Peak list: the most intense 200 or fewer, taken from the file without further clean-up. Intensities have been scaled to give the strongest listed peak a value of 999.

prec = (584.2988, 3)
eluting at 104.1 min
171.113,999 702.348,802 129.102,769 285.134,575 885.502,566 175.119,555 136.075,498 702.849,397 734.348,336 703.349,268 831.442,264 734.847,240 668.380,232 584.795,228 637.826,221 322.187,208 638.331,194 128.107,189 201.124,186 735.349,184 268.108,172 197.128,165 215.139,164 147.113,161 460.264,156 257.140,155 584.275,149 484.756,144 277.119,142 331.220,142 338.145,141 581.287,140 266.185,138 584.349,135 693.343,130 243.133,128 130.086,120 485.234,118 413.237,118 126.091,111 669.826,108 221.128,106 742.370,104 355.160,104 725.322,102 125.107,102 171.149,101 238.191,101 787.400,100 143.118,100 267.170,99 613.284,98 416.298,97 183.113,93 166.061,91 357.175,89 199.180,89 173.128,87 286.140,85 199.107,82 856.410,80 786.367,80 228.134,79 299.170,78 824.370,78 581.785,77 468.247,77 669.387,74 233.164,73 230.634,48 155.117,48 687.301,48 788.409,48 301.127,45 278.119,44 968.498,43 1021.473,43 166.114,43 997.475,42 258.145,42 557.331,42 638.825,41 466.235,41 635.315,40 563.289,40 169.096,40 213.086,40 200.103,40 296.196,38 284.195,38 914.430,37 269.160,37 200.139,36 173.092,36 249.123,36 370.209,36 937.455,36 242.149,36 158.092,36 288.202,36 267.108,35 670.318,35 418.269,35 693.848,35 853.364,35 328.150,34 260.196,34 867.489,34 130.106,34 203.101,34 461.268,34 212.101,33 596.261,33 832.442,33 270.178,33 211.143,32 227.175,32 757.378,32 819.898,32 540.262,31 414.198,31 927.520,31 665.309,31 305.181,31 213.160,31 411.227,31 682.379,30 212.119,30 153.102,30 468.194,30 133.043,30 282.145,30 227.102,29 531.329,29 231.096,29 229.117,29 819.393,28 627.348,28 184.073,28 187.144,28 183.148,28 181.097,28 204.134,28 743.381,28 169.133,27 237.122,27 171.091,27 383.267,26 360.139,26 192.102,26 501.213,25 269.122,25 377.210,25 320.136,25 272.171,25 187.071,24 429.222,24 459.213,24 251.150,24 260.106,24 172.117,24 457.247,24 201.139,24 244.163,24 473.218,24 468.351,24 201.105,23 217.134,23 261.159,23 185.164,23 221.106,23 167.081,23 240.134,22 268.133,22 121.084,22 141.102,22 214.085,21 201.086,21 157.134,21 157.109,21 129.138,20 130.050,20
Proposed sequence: [Acetyl]-LKEIFM[Oxidation]QVEDERR (0.90)
Modified residues: acetylation on the N-terminus and oxidation on M6; Precursor error: +1.5 ppm; Bonds covered: 7 of 12; Protein match: Myosin-10 (Myh10, Q61879); Residues whose order the peaks leave open: L1-K2, F5-M6, Q7-D10
Fragment ions: 175.119 y1 | 331.220 y2 | 166.114 y2^2 | 460.264 y3 | 230.634 y3^2 | 466.235 y7^2 | 613.284 y9^2 | 669.826 y10^2 | 734.348 y11^2 | 284.195 b2 | 413.237 b3 | 157.109 y1-18 | 158.092 y1-17 | 687.301 y5-17 | 786.367 y6-17 | 914.430 y7-17 | 581.287 y9-64^2 | 637.826 y10-64^2 | 702.348 y11-64^2 | 266.185 b2-18 | 267.170 b2-17 | 128.107 a1 | 461.268 y3 M+1 | 581.785 y9-64^2 M+1 | 638.331 y10-64^2 M+1 | 702.849 y11-64^2 M+1 | 703.349 y11-64^2 M+2 | 734.847 y11^2 M+1 | 735.349 y11^2 M+2

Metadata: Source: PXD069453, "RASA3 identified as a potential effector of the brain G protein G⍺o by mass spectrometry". Species sampled: Mus musculus. Digestion: trypsin. The spectra were recorded on Q Exactive Plus.